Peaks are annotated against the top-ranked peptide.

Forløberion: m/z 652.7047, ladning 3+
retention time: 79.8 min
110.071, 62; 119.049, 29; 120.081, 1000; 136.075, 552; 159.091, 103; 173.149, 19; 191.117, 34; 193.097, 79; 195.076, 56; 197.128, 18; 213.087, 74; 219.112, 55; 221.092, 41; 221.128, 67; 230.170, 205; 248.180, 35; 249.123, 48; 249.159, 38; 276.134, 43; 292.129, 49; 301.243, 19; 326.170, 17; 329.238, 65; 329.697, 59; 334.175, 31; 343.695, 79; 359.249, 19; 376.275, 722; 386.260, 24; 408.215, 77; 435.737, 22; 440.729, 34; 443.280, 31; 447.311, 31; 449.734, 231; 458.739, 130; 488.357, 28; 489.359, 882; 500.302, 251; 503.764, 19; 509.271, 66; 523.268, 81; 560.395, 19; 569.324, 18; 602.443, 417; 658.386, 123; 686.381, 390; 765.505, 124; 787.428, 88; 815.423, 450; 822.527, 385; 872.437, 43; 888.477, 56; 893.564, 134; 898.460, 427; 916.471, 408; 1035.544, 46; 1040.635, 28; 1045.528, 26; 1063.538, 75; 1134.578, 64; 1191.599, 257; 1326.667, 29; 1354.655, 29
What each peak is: 376.275 y1 +K[TMT6plex], 489.359 y2 +L, 602.443 y3 +L, 765.505 y4 +Y, 822.527 y5 +G, 893.564 y6 +A, 1040.635 y7 +F, 329.238 b1 +[TMT6plex]-V, 386.260 b2 +G, 443.280 b3 +G, 500.302 b4 +G, 686.381 b5 +W, 815.423 b6 +E, 916.471 b7 +T, 1063.538 b8 +F, 1134.578 b9 +A, 1191.599 b10 +G, 1354.655 b11 +Y, 359.249 y1-NH3, 898.460 b7-H2O, 1045.528 b8-H2O, 301.243 a1, 658.386 a5, 787.428 a6, 888.477 a7, 1035.544 a8, 1326.667 a11, 191.117 int FA-CO, 193.097 int GY-CO, 219.112 int FA, 221.092 int GY, 221.128 int TF-CO, 249.123 int TF, 276.134 int FAG, 292.129 int AGY, 334.175 int GYL, 120.081 immonium F, 136.075 immonium Y, 159.091 immonium W, 230.170 tag ion
Matches:
#1 [TMT6plex]-VGGGWETFAGYLLK[TMT6plex], probability 0.99
Modified residues: a TMT 6/10/11-plex tag on the N-terminus and a TMT 6/10/11-plex tag on K14
Elemental formula: C88[13C]8H144N18[15N]2O23
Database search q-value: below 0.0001
Species: Mus musculus

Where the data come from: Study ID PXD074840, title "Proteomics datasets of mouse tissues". Organism(s): Mus musculus. Tissue-resolved proteome and N-glycoproteome atlas of adult male and female C57BL/6N mice across many tissues. Each tissue was analysed as a TMT 11-plex set of five males and five females plus a pooled reference. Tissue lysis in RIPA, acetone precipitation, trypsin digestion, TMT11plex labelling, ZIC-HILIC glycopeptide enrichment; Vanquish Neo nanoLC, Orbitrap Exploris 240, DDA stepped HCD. The sample: strain: C57BL/6N; sex: male and female mixed in TMT set. Enzyme used for proteolysis: trypsin. MS instrument: Orbitrap Exploris 240 | fragmentation: HCD.